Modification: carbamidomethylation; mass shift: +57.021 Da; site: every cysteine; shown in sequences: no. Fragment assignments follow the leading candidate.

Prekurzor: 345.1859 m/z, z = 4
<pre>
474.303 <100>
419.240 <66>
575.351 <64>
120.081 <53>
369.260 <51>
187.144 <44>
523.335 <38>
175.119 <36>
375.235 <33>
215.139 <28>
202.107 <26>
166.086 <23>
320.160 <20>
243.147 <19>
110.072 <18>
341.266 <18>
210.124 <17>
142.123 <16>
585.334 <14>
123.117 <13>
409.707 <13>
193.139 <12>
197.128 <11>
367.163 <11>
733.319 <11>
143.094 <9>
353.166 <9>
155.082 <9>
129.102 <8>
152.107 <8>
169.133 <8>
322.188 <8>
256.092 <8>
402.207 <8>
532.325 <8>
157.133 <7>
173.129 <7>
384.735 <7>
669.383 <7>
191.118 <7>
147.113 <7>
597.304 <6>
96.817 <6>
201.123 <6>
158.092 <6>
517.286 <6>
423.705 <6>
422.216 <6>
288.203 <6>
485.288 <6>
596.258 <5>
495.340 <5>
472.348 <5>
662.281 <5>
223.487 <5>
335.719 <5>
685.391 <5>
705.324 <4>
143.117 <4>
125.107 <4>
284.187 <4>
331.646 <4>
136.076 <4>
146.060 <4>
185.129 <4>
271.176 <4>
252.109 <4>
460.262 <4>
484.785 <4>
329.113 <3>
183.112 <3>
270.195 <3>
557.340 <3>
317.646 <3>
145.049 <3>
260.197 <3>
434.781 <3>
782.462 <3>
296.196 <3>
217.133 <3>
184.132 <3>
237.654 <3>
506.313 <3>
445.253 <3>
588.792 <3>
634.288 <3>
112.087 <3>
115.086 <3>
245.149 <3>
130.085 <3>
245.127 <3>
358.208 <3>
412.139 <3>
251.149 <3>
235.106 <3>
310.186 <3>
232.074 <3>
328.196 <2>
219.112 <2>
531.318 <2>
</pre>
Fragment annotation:
175.119 y1 +R
322.188 y2 +F
419.240 y3 +P
210.124 y3(2+)
532.325 y4 +I
669.383 y5 +H
782.462 y6 +L
460.262 y7(2+) +H
517.286 y8(2+) +N
597.304 y9(2+) +C
422.216 y10(3+) +A
185.129 b2 +LA
596.258 b5 +CNH
423.705 b7(2+) +LH
158.092 y1-NH3
588.792 y9-NH3(2+)
157.133 a2
412.139 int(CNH)
110.072 immonium H
112.087 immonium R-NH3
120.081 immonium F
Matches:
1) LACNHLHIPFR - confident
Elemental formula: C62H96N20O14S
Error: +0.7 ppm
Share of listed intensity explained: 25%
Backbone bonds with an ion: 10 of 10
Residues whose order the peaks leave open: none

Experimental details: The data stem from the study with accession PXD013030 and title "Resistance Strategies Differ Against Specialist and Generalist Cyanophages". The sample: organism: Synechococcus; treatment: uninfected. Digestion was done with trypsin. Instrument used: Q Exactive. Fragmentation used: HCD.